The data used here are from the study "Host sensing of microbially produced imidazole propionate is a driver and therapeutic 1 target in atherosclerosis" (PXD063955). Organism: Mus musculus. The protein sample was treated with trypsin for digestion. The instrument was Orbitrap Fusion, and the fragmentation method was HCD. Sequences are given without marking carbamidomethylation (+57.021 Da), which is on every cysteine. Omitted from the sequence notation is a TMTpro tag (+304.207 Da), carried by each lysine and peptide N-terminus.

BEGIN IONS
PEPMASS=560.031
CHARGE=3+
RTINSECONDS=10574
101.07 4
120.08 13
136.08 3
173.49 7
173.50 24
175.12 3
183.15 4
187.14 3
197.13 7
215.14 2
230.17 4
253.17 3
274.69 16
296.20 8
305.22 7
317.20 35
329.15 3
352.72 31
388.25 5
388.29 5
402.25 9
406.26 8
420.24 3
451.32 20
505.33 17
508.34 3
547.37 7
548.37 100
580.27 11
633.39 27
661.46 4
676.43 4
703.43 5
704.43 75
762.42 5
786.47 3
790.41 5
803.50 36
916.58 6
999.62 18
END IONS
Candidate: TVQAVLTIPK - confident, 99%
Calculated mass: 1677.0686 Da
Cleavages seen: 9 of 9
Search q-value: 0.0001
Measured neutral mass: 1677.071 Da
Peak assignments: {"548.37": "y_2", "704.43": "b_4", "803.50": "b_5", "633.39": "b_3", "451.32": "y_1", "999.62": "b_7-H2O", "505.33": "b_2", "274.69": "y_2++", "406.26": "b_1", "197.13": "LT-H2O internal", "305.22": "tag ion", "916.58": "b_6", "676.43": "a_4", "661.46": "y_3", "101.07": "immonium Q", "187.14": "LT-CO internal", "786.47": "b_5-NH3", "215.14": "LT internal"}